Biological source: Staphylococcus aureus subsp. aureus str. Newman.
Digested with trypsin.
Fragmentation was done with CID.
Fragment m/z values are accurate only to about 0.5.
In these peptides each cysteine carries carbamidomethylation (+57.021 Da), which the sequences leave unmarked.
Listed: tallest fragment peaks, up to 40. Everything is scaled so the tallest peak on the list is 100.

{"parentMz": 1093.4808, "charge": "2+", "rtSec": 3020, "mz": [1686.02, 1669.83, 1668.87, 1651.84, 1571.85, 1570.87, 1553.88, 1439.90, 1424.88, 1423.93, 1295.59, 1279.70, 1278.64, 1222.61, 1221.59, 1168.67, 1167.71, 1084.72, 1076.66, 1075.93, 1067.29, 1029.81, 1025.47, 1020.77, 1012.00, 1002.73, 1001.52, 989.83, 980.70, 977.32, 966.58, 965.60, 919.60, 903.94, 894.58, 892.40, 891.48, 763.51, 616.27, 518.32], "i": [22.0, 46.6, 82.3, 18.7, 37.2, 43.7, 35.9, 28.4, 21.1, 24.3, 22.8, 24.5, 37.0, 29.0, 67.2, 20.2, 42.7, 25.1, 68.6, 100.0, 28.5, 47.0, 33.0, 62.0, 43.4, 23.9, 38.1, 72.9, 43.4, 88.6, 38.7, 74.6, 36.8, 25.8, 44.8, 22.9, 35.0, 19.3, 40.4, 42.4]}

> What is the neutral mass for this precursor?
Result 2184.947 Da; calc: (m/z − 1.00728) × 2.

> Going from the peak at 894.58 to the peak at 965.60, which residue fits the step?
The distance between the peaks is 71.02, which fits the residue mass of alanine (A), 71.04.

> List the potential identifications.
HAYEDFKQSDAFNDHFSK - 99%

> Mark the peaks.
977.32 = b16 2+; 1668.87 = b14; 965.60 = y8; 989.83 = y16 2+; 1221.59 = b10; 1020.77 = b17 2+; 1669.83 = b14 isotope; 894.58 = y7; 1570.87 = y13; 1167.71 = y10; 518.32 = y4; 616.27 = b5; 966.58 = y8 isotope; 1001.52 = b8-H2O; 1571.85 = y13 isotope; 1553.88 = b13; 891.48 = b7; 1222.61 = b10 isotope; 1439.90 = b12; 1084.72 = p-H2O 2+; 1423.93 = y12; 892.40 = b7 isotope; 1295.59 = y11; 1686.02 = y14; 1424.88 = y12 isotope; 1168.67 = y10 isotope; 763.51 = b6; 1651.84 = b14-NH3

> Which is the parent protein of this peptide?
Signal transduction protein TRAP (traP, Q7A2Q4), residues 124 to 141.

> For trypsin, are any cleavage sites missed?
Yes, 1; the enzyme did not cut after K7.

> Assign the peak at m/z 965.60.
m/z 965.60 is assigned as y8, that is, the last 8 residues (AFNDHFSK), charge 1+.